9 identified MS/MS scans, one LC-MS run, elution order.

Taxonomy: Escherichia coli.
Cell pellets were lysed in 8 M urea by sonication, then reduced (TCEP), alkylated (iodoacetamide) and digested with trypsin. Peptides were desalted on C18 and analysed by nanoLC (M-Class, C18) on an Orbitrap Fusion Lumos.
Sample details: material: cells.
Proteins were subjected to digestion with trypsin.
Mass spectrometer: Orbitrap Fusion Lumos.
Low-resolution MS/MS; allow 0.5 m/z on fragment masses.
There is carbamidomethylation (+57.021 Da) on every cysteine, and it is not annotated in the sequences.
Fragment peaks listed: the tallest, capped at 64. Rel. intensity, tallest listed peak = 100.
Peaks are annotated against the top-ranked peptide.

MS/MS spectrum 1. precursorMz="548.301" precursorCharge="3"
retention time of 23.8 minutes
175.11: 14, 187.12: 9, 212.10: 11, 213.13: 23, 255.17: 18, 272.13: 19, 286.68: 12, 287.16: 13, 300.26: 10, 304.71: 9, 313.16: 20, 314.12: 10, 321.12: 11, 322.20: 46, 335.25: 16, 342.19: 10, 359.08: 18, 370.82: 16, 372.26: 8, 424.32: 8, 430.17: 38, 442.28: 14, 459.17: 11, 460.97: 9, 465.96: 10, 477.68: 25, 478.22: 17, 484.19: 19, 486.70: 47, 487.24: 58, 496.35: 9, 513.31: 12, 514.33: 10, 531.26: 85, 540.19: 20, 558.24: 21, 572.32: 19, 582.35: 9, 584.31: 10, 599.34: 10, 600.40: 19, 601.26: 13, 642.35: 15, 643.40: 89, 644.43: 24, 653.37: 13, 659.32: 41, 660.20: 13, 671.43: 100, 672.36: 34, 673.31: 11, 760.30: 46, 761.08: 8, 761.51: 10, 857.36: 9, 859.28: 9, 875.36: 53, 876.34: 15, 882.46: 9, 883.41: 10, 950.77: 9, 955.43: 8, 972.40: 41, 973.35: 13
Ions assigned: 175.11 y1, 272.13 y2, 359.08 y3, 430.17 y4, 442.28 b8++, 486.70 y9++, 487.24 b4, 513.31 y10-H2O++ or y5-H2O, 531.26 y5, 572.32 a5, 582.35 b5-H2O, 600.40 b5, 653.37 b6-H2O, 659.32 y6, 660.20 y6 iso1, 671.43 b6, 672.36 b6 iso1, 760.30 y7, 875.36 y8, 876.34 y8 iso1, 883.41 b8, 955.43 y9-NH3, 972.40 y9, 973.35 y9 iso1
Sequence: RKTTLAPN(+0.98)TQTASPR [98%]

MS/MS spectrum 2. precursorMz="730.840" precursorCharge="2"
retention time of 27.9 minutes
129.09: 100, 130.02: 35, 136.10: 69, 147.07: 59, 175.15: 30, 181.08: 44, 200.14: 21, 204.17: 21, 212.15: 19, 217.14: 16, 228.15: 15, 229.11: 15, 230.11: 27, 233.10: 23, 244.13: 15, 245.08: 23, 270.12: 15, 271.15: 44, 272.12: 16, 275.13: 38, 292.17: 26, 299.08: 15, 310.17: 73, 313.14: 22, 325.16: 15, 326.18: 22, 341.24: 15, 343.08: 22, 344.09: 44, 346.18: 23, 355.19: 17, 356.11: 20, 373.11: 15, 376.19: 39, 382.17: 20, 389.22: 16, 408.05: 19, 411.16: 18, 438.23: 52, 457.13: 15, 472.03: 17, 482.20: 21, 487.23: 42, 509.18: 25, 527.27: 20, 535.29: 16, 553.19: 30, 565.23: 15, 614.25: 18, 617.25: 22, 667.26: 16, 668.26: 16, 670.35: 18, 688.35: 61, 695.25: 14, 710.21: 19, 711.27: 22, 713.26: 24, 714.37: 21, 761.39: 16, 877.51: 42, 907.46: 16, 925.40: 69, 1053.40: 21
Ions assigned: 129.09 y1-H2O, 136.10 immonium Y, 147.07 y1, 217.14 a2, 245.08 b2, 292.17 y2-H2O, 310.17 y2, 408.05 b3, 438.23 y4, 527.27 y10++, 535.29 y5-H2O, 553.19 y5, 565.23 a5, 761.39 b7-H2O, 925.40 y9, 1053.40 y10
Sequence: M(+15.99)PYKGSVEN(+0.98)GAYK [95%]

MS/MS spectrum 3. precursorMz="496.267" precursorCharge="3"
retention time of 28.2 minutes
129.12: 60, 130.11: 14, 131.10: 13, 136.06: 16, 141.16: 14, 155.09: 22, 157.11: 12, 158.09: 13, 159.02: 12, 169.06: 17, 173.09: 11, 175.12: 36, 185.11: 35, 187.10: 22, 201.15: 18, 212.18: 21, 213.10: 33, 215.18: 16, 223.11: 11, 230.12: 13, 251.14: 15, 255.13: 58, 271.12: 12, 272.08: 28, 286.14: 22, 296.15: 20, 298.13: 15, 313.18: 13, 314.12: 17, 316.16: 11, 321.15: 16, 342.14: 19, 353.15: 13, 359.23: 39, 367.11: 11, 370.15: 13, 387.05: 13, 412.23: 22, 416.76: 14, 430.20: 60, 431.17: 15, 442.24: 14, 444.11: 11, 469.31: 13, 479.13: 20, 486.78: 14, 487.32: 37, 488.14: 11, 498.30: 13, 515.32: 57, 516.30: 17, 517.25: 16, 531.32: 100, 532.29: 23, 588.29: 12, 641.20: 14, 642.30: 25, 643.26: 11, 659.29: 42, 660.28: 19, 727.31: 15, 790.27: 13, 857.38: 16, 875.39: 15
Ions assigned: 157.11 y1-H2O, 158.09 y1-NH3, 175.12 y1, 212.18 b2-H2O, 213.10 b2-NH3, 230.12 b2, 255.13 y2-NH3, 272.08 y2, 313.18 b3-H2O, 342.14 y3-NH3, 359.23 y3, 412.23 y4-H2O, 430.20 y4, 431.17 y4 iso1, 486.78 y9++, 498.30 b5-NH3, 515.32 b5, 516.30 b5 iso1, 531.32 y5, 532.29 y5 iso1, 642.30 y6-NH3, 643.26 y6-NH3 iso1, 659.29 y6, 660.28 y6 iso1, 727.31 b7, 875.39 y8
Sequence: KTTLAPN(+0.98)TQTASPR [95%]

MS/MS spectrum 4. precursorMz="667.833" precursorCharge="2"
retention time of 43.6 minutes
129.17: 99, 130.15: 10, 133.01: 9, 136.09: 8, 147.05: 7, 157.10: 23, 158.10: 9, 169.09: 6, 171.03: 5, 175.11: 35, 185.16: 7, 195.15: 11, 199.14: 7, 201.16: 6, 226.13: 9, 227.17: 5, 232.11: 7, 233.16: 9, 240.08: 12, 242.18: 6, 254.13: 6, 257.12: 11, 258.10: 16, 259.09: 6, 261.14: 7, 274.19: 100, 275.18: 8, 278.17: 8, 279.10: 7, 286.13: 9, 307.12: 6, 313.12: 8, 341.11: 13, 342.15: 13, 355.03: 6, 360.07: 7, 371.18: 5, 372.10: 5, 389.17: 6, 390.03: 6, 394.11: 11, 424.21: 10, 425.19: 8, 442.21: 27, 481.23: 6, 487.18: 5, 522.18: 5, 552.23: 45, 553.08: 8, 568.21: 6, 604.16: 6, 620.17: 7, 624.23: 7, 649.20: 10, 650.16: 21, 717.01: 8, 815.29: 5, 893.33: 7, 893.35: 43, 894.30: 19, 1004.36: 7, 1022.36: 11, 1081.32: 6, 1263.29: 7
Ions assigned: 136.09 immonium Y, 157.10 a2 or y1-H2O, 175.11 y1, 185.16 b2, 257.12 y2-NH3, 274.19 y2, 313.12 b3, 371.18 y3-H2O, 372.10 y3-NH3, 389.17 y3, 424.21 b4-H2O, 442.21 b4, 552.23 y4, 553.08 y4 iso1, 649.20 y5-H2O, 893.35 y7, 894.30 y7 iso1, 1004.36 y8-H2O, 1022.36 y8
Sequence: ALKEPEN(+0.98)YDVR [95%]

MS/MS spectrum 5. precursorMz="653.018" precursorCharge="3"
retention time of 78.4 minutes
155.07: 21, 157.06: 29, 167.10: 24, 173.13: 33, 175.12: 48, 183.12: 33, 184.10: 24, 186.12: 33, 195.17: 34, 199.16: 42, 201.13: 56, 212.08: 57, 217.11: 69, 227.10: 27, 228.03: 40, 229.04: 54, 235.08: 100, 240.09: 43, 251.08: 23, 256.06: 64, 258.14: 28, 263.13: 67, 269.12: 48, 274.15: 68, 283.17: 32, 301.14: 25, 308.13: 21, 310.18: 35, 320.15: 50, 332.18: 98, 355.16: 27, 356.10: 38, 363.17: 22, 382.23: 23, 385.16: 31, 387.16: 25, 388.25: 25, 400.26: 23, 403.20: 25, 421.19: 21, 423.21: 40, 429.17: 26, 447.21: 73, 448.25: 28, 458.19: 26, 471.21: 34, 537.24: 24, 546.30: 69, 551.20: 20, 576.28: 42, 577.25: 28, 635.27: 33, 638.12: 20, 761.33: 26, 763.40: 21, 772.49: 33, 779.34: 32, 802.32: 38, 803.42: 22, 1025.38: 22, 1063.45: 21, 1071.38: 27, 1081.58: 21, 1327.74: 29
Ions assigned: 167.10 y3++, 235.08 a2, 258.14 y2-NH3, 263.13 b2, 320.15 b3, 332.18 y3, 421.19 b4, 429.17 y4-H2O, 447.21 y4, 448.25 y4 iso1, 471.21 b13+++, 546.30 y5, 772.49 y7, 1081.58 y10
Sequence: FDGTVEVKDGHLIVN(+0.98)GKK [90%]

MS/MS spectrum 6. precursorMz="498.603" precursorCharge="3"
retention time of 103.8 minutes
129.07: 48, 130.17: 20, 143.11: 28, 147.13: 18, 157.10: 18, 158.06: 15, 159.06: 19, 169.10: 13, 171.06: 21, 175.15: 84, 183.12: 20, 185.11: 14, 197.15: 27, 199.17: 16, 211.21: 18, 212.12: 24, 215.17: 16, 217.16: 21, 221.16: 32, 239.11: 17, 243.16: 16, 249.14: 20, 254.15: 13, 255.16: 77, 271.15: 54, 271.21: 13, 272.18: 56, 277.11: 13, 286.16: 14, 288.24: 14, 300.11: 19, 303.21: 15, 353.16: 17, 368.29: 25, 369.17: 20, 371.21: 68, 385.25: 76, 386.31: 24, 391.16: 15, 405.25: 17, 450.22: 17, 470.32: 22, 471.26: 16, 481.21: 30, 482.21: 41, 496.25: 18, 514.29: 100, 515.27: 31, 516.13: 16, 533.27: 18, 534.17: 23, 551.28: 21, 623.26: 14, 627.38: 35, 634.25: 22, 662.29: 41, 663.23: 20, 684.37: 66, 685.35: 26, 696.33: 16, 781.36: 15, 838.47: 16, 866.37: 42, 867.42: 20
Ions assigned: 157.10 y1-H2O, 175.15 y1, 221.16 a2, 249.14 b2, 254.15 y2-H2O, 255.16 y2-NH3, 272.18 y2, 385.25 y3, 386.31 y3 iso1, 405.25 b3, 481.21 b8-H2O++, 496.25 y4-H2O, 514.29 y4, 515.27 y4 iso1, 534.17 b4, 627.38 y5, 662.29 b5, 663.23 b5 iso1, 684.37 y6, 685.35 y6 iso1, 696.33 y11++, 866.37 b7, 867.42 b7 iso1
Sequence: TFREQFGLELPR selected as M+1 [99%]

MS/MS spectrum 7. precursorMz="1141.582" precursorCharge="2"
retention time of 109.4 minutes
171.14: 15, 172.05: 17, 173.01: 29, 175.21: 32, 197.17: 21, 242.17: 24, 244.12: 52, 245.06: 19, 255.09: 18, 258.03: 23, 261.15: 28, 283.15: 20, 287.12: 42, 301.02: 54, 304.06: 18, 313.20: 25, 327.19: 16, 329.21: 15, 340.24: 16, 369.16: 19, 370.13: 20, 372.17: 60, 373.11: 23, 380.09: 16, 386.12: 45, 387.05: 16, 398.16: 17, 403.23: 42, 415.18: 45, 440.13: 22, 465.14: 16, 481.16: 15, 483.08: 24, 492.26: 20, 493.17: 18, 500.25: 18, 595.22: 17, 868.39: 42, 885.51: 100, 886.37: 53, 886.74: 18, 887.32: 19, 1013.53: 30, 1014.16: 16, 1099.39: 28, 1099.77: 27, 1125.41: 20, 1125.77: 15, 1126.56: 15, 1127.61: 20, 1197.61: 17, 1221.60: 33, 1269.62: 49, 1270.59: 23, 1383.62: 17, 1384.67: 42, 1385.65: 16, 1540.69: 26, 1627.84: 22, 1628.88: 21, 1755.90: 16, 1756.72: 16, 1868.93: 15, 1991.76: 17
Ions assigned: 172.05 b2, 175.21 y1, 287.12 b3, 398.16 b4-NH3, 403.23 y3, 415.18 b4, 500.25 a5, 885.51 y8, 886.37 y8 iso1, 1013.53 y9, 1197.61 y11, 1269.62 b13, 1270.59 b13 iso1, 1383.62 y13
Sequence: (+43.01)-AGDQIQSGVDAAIKPGNTLPMR [85%]

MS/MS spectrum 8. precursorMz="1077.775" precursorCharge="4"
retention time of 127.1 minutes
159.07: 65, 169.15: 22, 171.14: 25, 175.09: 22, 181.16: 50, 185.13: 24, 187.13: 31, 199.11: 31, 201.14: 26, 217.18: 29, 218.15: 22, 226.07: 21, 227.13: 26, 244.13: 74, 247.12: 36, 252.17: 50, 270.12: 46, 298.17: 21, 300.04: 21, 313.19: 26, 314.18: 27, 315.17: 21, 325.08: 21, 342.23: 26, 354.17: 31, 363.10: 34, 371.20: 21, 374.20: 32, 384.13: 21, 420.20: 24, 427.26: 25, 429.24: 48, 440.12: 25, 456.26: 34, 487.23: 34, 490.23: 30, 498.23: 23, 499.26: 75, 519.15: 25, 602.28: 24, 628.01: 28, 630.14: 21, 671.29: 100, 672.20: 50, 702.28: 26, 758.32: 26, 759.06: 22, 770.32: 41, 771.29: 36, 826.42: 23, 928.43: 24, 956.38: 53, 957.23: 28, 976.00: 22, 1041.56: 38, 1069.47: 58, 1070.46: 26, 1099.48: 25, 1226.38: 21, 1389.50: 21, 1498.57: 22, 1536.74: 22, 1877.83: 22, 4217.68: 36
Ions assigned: 159.07 immonium W, 226.07 y2-H2O, 227.13 y2-NH3, 244.13 y2, 252.17 b2-H2O, 270.12 b2, 354.17 y3-H2O, 384.13 b4, 499.26 b5, 628.01 b12++, 671.29 b7, 672.20 b7 iso1, 758.32 y6, 770.32 b8, 928.43 a9, 956.38 b9, 957.23 b9 iso1, 1069.47 b10, 1070.46 b10 iso1
Sequence: RLGGN(+0.98)GDVWLNANEYPTAVEFQLTQQTLNRYPECQPK [85%]

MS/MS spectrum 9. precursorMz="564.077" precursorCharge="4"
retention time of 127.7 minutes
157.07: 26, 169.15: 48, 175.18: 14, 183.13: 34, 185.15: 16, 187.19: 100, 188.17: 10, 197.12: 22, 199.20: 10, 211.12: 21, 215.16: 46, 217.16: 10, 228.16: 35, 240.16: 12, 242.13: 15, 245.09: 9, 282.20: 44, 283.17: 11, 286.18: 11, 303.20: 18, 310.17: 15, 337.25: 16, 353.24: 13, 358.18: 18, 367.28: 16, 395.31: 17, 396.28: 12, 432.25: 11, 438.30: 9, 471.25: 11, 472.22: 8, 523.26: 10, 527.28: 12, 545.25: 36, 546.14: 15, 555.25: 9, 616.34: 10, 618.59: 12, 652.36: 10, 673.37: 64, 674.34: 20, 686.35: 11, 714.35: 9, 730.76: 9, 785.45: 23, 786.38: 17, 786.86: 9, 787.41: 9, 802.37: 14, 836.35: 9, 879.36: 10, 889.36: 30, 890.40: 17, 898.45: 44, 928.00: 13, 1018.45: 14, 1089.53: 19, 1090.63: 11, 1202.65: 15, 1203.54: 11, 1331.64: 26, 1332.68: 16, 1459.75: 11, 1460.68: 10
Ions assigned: 187.19 a2, 197.12 b2-H2O, 215.16 b2, 286.18 y2-NH3, 303.20 y2, 310.17 b3-H2O, 337.25 y6++, 432.25 y3, 527.28 y4-H2O, 545.25 y4 or y10++, 616.34 y5, 673.37 y6, 674.34 y6 iso1, 730.76 y13++, 786.86 y14++, 802.37 y7, 879.36 y16++, 889.36 y8, 890.40 y8 iso1, 928.00 y17++, 1018.45 y9, 1089.53 y10, 1090.63 y10 iso1, 1202.65 y11, 1203.54 y11 iso1, 1331.64 y12, 1332.68 y12 iso1, 1459.75 y13, 1460.68 y13 iso1
Sequence: LTIAPALLKELAESEGAIERK selected as M+1 [99%]